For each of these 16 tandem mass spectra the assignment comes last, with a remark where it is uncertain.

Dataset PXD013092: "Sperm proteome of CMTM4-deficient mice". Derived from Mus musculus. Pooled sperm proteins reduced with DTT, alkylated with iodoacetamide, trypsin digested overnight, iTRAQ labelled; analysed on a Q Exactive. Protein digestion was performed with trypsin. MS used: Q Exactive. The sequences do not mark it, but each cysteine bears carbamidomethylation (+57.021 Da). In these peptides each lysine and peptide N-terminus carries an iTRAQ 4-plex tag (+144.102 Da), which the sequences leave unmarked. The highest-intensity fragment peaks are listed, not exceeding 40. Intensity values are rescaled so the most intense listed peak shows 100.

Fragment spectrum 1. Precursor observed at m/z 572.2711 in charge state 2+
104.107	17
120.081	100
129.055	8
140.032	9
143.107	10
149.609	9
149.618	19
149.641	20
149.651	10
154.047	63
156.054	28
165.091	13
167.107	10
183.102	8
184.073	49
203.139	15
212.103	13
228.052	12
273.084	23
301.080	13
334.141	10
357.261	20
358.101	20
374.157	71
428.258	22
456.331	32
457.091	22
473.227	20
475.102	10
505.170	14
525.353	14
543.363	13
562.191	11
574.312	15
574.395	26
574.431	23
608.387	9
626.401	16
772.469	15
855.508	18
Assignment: LVCYCER
Match probability: 0.60
Matched peaks: 357.261 -> b2

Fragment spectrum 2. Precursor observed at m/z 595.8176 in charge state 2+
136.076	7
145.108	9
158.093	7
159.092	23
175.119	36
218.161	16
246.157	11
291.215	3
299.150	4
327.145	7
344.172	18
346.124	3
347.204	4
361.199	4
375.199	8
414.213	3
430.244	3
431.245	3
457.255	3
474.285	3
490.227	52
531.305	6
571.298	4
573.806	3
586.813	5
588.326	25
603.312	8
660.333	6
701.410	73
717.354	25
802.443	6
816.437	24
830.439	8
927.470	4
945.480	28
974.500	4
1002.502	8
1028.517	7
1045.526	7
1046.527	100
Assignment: TEDIGGLWR
Match probability: 0.99
Modified residues: only the fixed ones
Error: -0.6 ppm
Cleavages seen: 8 of 8
From protein: Dimethylaniline monooxygenase [N-oxide-forming] 2 (Fmo2, Q8K2I3)
Matched peaks: 145.108 -> cleaved tag, 158.093 -> y1-17, 159.092 -> imm(W), 175.119 -> y1, 218.161 -> a1, 246.157 -> b1, 344.172 -> y2-17, 347.204 -> a2, 361.199 -> y2, 375.199 -> b2, 414.213 -> internal GGLW, 457.255 -> y3-17, 474.285 -> y3, 490.227 -> b3, 531.305 -> y4, 571.298 -> y5-17, 586.813 -> precursor-18(2+), 588.326 -> y5, 603.312 -> b4, 660.333 -> b5, 701.410 -> y6, 717.354 -> b6, 802.443 -> a7, 816.437 -> y7, 830.439 -> b7, 927.470 -> y8-18, 945.480 -> y8

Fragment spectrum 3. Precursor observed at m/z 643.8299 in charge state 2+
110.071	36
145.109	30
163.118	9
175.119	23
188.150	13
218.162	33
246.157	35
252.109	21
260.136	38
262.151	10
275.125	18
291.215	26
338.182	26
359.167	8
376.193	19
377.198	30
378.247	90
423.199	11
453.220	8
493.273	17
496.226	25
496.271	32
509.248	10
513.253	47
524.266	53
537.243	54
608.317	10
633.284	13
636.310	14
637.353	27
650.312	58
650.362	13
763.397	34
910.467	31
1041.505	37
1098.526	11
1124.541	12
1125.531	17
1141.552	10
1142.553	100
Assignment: TMFLHHNSR
Match probability: 0.99
Modified residues: only the fixed ones
Error: -1.5 ppm
Cleavages seen: 8 of 8
From protein: Disintegrin and metalloproteinase domain-containing protein 7 (Adam7, O35227)
Matched peaks: 110.071 -> imm(H), 145.109 -> cleaved tag, 175.119 -> y1, 218.162 -> a1, 246.157 -> b1, 252.109 -> internal HN, 262.151 -> y2, 275.125 -> internal HH, 359.167 -> y3-17, 376.193 -> y3, 377.198 -> b2, 496.226 -> y4-17, 496.271 -> a3, 513.253 -> y4, 524.266 -> b3, 633.284 -> y5-17, 637.353 -> b4, 650.312 -> y5, 763.397 -> y6, 910.467 -> y7, 1041.505 -> y8

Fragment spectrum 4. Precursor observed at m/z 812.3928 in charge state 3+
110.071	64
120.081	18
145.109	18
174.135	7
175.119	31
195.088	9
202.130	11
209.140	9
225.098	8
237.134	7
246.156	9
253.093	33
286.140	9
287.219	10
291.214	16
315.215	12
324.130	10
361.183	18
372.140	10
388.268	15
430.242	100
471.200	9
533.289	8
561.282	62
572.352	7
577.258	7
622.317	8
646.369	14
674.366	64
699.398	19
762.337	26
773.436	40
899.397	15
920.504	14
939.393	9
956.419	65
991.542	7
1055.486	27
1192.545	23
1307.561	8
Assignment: GLDMLVFAHDHVGHGQSEGER
Match probability: 0.99
Modified residues: only the fixed ones
Error: -0.2 ppm
Cleavages seen: 17 of 20
From protein: Monoglyceride lipase (Mgll, O35678)
Matched peaks: 110.071 -> imm(H), 120.081 -> imm(F), 145.109 -> cleaved tag, 174.135 -> a1, 175.119 -> y1, 195.088 -> internal GH, 202.130 -> b1, 209.140 -> internal HV-28, 225.098 -> internal HD-28, 237.134 -> internal HV, 253.093 -> internal HD, 287.219 -> a2, 315.215 -> b2, 324.130 -> internal AHD, 361.183 -> y3, 430.242 -> b3, 471.200 -> internal FAHD, 533.289 -> a4, 561.282 -> b4, 577.258 -> y5, 622.317 -> b10(2+), 646.369 -> a5, 674.366 -> b5, 762.337 -> y7, 773.436 -> b6, 899.397 -> y8, 920.504 -> b7, 939.393 -> y9-17, 956.419 -> y9, 991.542 -> b8, 1055.486 -> y10, 1192.545 -> y11, 1307.561 -> y12

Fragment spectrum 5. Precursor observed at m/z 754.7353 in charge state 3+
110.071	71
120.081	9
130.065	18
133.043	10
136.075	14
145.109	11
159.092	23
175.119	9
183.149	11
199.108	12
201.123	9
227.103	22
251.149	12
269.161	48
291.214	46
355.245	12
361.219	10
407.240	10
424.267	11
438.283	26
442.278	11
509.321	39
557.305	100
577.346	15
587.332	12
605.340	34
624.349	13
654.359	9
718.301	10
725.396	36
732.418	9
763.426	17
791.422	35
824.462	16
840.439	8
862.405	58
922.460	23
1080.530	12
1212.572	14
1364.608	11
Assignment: LSPDPWTPETGLVTDAFK
Match probability: 0.98
Modified residues: only the fixed ones
Error: +0.8 ppm
Cleavages seen: 10 of 17
From protein: Fatty acid CoA ligase Acsl3 (Acsl3, Q9CZW4)
Matched peaks: 120.081 -> imm(F), 145.109 -> cleaved tag, 159.092 -> imm(W), 291.214 -> y1, 424.267 -> b3-18, 438.283 -> y2, 442.278 -> b3, 509.321 -> y3, 557.305 -> b4, 624.349 -> y4, 654.359 -> b5, 725.396 -> y5, 824.462 -> y6, 840.439 -> b6

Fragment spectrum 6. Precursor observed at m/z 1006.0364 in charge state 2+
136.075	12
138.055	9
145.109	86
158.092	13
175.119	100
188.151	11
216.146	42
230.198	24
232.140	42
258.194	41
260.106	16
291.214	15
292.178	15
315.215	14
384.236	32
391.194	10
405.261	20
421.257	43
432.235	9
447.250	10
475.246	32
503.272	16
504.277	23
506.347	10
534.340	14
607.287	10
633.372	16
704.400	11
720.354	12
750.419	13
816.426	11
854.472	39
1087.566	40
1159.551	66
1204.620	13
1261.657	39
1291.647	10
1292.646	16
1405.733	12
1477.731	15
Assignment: IYITDGQMQLTVLTDR
Match probability: 0.99
Modified residues: only the fixed ones
Error: +0.2 ppm
Cleavages seen: 8 of 15
From protein: Lysosomal alpha-mannosidase (Man2b1, O09159)
Matched peaks: 136.075 -> imm(Y), 145.109 -> cleaved tag, 158.092 -> y1-17, 175.119 -> y1, 230.198 -> a1, 258.194 -> b1, 391.194 -> y3, 421.257 -> b2, 504.277 -> y4, 506.347 -> a3, 534.340 -> b3, 704.400 -> y6, 750.419 -> b5, 1261.657 -> y11, 1477.731 -> y13

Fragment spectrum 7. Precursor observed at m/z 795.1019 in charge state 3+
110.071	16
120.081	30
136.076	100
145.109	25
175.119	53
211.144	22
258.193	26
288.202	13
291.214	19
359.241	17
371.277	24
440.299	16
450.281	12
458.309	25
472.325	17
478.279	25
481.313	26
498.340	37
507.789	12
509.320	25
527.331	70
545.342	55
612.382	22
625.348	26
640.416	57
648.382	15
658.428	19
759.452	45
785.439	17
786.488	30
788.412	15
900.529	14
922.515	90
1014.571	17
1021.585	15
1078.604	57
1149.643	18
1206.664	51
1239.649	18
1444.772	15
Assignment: IISSIQNNYGAGVYFNPLIR
Match probability: 0.99
Modified residues: only the fixed ones
Error: +0.9 ppm
Cleavages seen: 18 of 19
From protein: Phosphatidate cytidylyltransferase, mitochondrial (Tamm41, Q3TUH1)
Matched peaks: 120.081 -> imm(F), 136.076 -> imm(Y), 145.109 -> cleaved tag, 175.119 -> y1, 211.144 -> internal PL, 258.193 -> b1, 288.202 -> y2, 371.277 -> b2, 440.299 -> b3-18, 458.309 -> b3, 481.313 -> y4-17, 498.340 -> y4, 527.331 -> b4-18, 545.342 -> b4, 612.382 -> y5, 640.416 -> b5-18, 658.428 -> b5, 759.452 -> y6, 786.488 -> b6, 900.529 -> b7, 922.515 -> y7, 1014.571 -> b8, 1021.585 -> y8, 1078.604 -> y9, 1149.643 -> y10, 1206.664 -> y11

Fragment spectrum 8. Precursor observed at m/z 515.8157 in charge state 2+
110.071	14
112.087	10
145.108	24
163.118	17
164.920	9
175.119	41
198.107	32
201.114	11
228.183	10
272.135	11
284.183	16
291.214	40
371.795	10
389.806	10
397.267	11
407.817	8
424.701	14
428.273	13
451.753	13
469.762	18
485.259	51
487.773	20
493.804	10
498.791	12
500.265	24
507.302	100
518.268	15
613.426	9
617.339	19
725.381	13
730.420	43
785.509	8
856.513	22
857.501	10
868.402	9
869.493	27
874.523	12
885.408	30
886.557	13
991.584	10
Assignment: RIVGATNR
Match probability: 0.99
Modified residues: only the fixed ones
Error: +0.3 ppm
Cleavages seen: 4 of 7
From protein: BTB/POZ domain-containing protein 16 (Btbd16, E9Q173)
Matched peaks: 112.087 -> imm(R-17), 145.108 -> cleaved tag, 175.119 -> y1, 272.135 -> y2-17, 397.267 -> b2-17, 507.302 -> precursor-17(2+), 518.268 -> y5, 617.339 -> y6, 730.420 -> y7, 856.513 -> b7

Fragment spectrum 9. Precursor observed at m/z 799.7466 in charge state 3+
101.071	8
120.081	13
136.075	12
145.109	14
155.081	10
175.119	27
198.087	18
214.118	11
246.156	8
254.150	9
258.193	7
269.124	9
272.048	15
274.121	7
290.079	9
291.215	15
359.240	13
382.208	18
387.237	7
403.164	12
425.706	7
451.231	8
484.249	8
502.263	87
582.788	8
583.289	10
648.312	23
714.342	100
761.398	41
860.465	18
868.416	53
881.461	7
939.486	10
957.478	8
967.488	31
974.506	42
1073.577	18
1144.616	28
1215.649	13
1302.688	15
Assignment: LEDPDPGVQSAAVNVICELAR
Match probability: 0.99
Modified residues: only the fixed ones
Error: +2.2 ppm
Cleavages seen: 17 of 20
From protein: AP-3 complex subunit delta-1 (Ap3d1, O54774)
Matched peaks: 101.071 -> imm(Q), 145.109 -> cleaved tag, 155.081 -> internal PG, 175.119 -> y1, 214.118 -> internal VN, 246.156 -> y2, 254.150 -> internal PGV, 258.193 -> b1, 274.121 -> internal IC, 290.079 -> internal CE, 359.240 -> y3, 382.208 -> internal PGVQ, 387.237 -> b2, 403.164 -> internal ICE, 484.249 -> b3-18, 502.263 -> b3, 648.312 -> y5, 714.342 -> b5, 761.398 -> y6, 860.465 -> y7, 868.416 -> b7, 939.486 -> y18-18(2+), 957.478 -> y8-17, 967.488 -> b8, 974.506 -> y8, 1073.577 -> y9, 1144.616 -> y10, 1215.649 -> y11, 1302.688 -> y12

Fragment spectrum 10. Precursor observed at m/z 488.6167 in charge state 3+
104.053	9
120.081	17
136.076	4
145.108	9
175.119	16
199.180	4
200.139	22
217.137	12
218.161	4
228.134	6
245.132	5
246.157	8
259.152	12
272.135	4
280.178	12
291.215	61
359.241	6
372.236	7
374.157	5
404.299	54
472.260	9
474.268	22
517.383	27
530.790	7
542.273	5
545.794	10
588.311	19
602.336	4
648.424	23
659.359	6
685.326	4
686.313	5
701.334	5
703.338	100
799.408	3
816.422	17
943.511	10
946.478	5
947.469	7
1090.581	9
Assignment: TLDNDIMLIK
Match probability: 0.99
Modified residues: only the fixed ones
Error: -1.8 ppm
Cleavages seen: 9 of 9
Matched peaks: 104.053 -> imm(M), 145.108 -> cleaved tag, 217.137 -> internal IM-28, 218.161 -> a1, 245.132 -> internal IM, 246.157 -> b1, 291.215 -> y1, 359.241 -> b2, 404.299 -> y2, 474.268 -> b3, 517.383 -> y3, 588.311 -> b4, 648.424 -> y4, 685.326 -> b5-18, 686.313 -> b5-17, 703.338 -> b5, 816.422 -> b6, 947.469 -> b7

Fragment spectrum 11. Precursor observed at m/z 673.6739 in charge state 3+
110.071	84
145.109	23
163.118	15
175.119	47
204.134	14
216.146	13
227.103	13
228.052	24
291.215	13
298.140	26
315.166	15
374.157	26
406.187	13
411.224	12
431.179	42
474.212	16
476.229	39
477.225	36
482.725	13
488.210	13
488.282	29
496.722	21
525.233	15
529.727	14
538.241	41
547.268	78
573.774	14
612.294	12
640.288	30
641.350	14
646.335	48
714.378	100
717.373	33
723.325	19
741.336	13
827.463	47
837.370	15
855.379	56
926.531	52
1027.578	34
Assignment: TCAYTNHTVLPEALER
Match probability: 0.99
Modified residues: only the fixed ones
Error: -0.7 ppm
Cleavages seen: 11 of 15
Matched peaks: 110.071 -> imm(H), 145.109 -> cleaved tag, 175.119 -> y1, 227.103 -> internal PE, 298.140 -> internal PEA, 406.187 -> b2, 411.224 -> internal LPEA, 477.225 -> b3, 488.210 -> b7-17(2+), 488.282 -> y4, 496.722 -> b7(2+), 538.241 -> b8-18(2+), 612.294 -> a4, 640.288 -> b4, 714.378 -> y6, 723.325 -> b5-18, 741.336 -> b5, 827.463 -> y7, 837.370 -> b6-18, 855.379 -> b6, 926.531 -> y8, 1027.578 -> y9

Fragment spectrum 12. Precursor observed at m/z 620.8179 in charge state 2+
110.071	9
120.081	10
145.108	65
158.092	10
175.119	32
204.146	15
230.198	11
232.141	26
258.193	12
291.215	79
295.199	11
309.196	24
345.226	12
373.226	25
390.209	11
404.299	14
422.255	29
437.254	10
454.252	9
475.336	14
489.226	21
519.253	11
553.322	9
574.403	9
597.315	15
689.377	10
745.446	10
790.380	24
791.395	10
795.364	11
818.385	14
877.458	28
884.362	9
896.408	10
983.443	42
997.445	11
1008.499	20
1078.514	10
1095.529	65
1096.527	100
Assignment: LSTFEETNR
Match probability: 0.99
Modified residues: only the fixed ones
Error: -0.4 ppm
Cleavages seen: 6 of 8
Matched peaks: 120.081 -> imm(F), 145.108 -> cleaved tag, 158.092 -> y1-17, 175.119 -> y1, 230.198 -> a1, 258.193 -> b1, 345.226 -> b2, 390.209 -> y3, 519.253 -> y4, 795.364 -> y6, 896.408 -> y7, 983.443 -> y8

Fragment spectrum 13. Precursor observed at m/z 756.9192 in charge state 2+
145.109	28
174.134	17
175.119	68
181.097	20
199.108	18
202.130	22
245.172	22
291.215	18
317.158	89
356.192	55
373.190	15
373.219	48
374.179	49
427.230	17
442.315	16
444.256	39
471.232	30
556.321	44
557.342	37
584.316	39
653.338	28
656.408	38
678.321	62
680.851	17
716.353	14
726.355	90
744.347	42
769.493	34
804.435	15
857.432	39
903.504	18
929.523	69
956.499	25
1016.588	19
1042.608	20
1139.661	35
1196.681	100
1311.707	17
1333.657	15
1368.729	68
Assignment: GDGPICLVLAPTR
Match probability: 0.99
Modified residues: only the fixed ones
Error: -0.9 ppm
Cleavages seen: 11 of 12
Matched peaks: 145.109 -> cleaved tag, 174.134 -> a1, 175.119 -> y1, 181.097 -> internal PT-18, 199.108 -> internal PT, 202.130 -> b1, 317.158 -> b2, 356.192 -> y3-17, 373.190 -> internal CLV, 373.219 -> y3, 374.179 -> b3, 427.230 -> y4-17, 444.256 -> y4, 471.232 -> b4, 556.321 -> a5, 557.342 -> y5, 584.316 -> b5, 656.408 -> y6, 716.353 -> a6, 744.347 -> b6, 769.493 -> y7, 857.432 -> b7, 929.523 -> y8, 956.499 -> b8, 1042.608 -> y9, 1139.661 -> y10, 1196.681 -> y11, 1311.707 -> y12

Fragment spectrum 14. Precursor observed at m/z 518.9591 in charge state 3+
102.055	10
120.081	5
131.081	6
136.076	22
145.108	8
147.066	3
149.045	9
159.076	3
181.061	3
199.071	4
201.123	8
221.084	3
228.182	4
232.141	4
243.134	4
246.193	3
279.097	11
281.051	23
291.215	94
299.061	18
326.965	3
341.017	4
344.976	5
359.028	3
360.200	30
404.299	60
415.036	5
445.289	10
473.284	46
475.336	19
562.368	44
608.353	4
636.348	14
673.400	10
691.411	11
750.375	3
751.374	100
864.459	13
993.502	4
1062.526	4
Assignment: SQIYDLESALK
Match probability: 0.99
Modified residues: only the fixed ones
Error: +0.7 ppm
Cleavages seen: 10 of 10
From protein: Cilia- and flagella-associated protein 57 (Cfap57, Q9D180)
Matched peaks: 102.055 -> imm(E), 131.081 -> internal SA-28, 136.076 -> imm(Y), 145.108 -> cleaved tag, 159.076 -> internal SA, 232.141 -> b1, 243.134 -> internal LE, 279.097 -> internal YD, 291.215 -> y1, 360.200 -> b2, 404.299 -> y2, 445.289 -> a3, 473.284 -> b3, 475.336 -> y3, 562.368 -> y4, 608.353 -> a4, 636.348 -> b4, 673.400 -> y5-18, 691.411 -> y5, 751.374 -> b5, 864.459 -> b6, 993.502 -> b7, 1062.526 -> b8-18

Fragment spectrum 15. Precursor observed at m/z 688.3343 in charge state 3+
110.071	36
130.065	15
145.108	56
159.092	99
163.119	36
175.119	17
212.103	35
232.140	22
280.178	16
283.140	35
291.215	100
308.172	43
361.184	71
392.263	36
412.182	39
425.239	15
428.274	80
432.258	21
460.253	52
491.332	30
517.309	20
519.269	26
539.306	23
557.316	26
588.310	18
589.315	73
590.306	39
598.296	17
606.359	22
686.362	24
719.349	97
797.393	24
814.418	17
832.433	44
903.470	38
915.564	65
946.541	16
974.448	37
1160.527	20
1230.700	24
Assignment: YPNAELAWCQEEHK
Match probability: 0.99
Modified residues: only the fixed ones
Error: -0.5 ppm
Cleavages seen: 12 of 13
From protein: 2-oxoglutarate dehydrogenase complex component E1 (Ogdh, Q60597)
Matched peaks: 110.071 -> imm(H), 145.108 -> cleaved tag, 159.092 -> imm(W), 212.103 -> internal PN, 280.178 -> a1, 283.140 -> internal PNA, 291.215 -> y1, 308.172 -> b1, 412.182 -> internal PNAE, 428.274 -> y2, 519.269 -> b3, 539.306 -> y3-18, 557.316 -> y3, 590.306 -> b4, 686.362 -> y4, 719.349 -> b5, 797.393 -> y5-17, 814.418 -> y5, 832.433 -> b6, 903.470 -> b7, 974.448 -> y6, 1160.527 -> y7

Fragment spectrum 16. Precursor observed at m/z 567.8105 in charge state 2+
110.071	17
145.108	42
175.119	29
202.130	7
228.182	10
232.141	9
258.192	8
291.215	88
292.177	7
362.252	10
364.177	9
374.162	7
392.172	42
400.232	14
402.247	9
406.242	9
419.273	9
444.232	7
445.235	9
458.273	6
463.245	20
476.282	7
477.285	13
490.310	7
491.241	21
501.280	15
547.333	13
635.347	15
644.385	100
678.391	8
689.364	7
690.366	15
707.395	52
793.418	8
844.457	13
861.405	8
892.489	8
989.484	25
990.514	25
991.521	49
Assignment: SCVPGAQK
Match probability: 0.99
Modified residues: only the fixed ones
Error: -3.7 ppm
Cleavages seen: 7 of 7
From protein: Lactotransferrin (Ltf, P08071)
Matched peaks: 145.108 -> cleaved tag, 232.141 -> b1, 291.215 -> y1, 364.177 -> a2, 374.162 -> b2-18, 392.172 -> b2, 402.247 -> y2-17, 419.273 -> y2, 463.245 -> a3, 490.310 -> y3, 491.241 -> b3, 547.333 -> y4, 644.385 -> y5